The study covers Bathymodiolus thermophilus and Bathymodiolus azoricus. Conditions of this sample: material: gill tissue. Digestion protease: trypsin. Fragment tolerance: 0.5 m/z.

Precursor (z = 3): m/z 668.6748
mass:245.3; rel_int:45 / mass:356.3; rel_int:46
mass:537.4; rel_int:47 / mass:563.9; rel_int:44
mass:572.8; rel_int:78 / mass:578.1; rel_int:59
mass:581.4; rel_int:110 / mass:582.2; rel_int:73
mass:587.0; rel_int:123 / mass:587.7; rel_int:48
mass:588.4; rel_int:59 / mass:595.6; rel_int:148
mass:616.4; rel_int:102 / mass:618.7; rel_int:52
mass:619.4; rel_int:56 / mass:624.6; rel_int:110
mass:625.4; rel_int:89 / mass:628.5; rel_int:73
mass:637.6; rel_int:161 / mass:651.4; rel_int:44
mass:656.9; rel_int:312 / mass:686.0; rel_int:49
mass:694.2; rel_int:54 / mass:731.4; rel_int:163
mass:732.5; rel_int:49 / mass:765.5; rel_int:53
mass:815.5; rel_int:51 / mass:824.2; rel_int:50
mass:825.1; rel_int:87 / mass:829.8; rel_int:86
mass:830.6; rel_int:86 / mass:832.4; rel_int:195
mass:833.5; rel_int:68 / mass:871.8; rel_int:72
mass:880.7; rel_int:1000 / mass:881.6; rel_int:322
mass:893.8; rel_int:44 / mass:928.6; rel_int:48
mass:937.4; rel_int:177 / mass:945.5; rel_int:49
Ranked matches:
* MLTENQIDKVTDFIHSL 99%
Modified residues: none
Theoretical neutral mass: 2003.0034 Da
Error: -0.4 ppm
Bond coverage: 9 of 16
Precursor neutral mass: 2003.003 Da
Residues the ladder does not order: M1-L2, N5-D8, F13-I14, H15-L17
Identified fragments:
mass:245.3; rel_int:45; ann:b2 / mass:356.3; rel_int:46; ann:y3
mass:537.4; rel_int:47; ann:b9++ / mass:563.9; rel_int:44; ann:unassigned
mass:572.8; rel_int:78; ann:unassigned / mass:578.1; rel_int:59; ann:unassigned
mass:581.4; rel_int:110; ann:unassigned / mass:582.2; rel_int:73; ann:unassigned
mass:587.0; rel_int:123; ann:b10++ / mass:587.7; rel_int:48; ann:unassigned
mass:588.4; rel_int:59; ann:unassigned / mass:595.6; rel_int:148; ann:unassigned
mass:616.4; rel_int:102; ann:y5 / mass:618.7; rel_int:52; ann:unassigned
mass:619.4; rel_int:56; ann:unassigned / mass:624.6; rel_int:110; ann:unassigned
mass:625.4; rel_int:89; ann:unassigned / mass:628.5; rel_int:73; ann:unassigned
mass:637.6; rel_int:161; ann:b11++ / mass:651.4; rel_int:44; ann:unassigned
mass:656.9; rel_int:312; ann:unassigned / mass:686.0; rel_int:49; ann:unassigned
mass:694.2; rel_int:54; ann:unassigned / mass:731.4; rel_int:163; ann:y6
mass:732.5; rel_int:49; ann:y6 isotope / mass:765.5; rel_int:53; ann:y13++
mass:815.5; rel_int:51; ann:unassigned / mass:824.2; rel_int:50; ann:unassigned
mass:825.1; rel_int:87; ann:b14++ / mass:829.8; rel_int:86; ann:y14++
mass:830.6; rel_int:86; ann:unassigned / mass:832.4; rel_int:195; ann:y7
mass:833.5; rel_int:68; ann:y7 isotope / mass:871.8; rel_int:72; ann:unassigned
mass:880.7; rel_int:1000; ann:y15++ / mass:881.6; rel_int:322; ann:unassigned
mass:893.8; rel_int:44; ann:unassigned / mass:928.6; rel_int:48; ann:unassigned
mass:937.4; rel_int:177; ann:y16++ or b16++ / mass:945.5; rel_int:49; ann:b8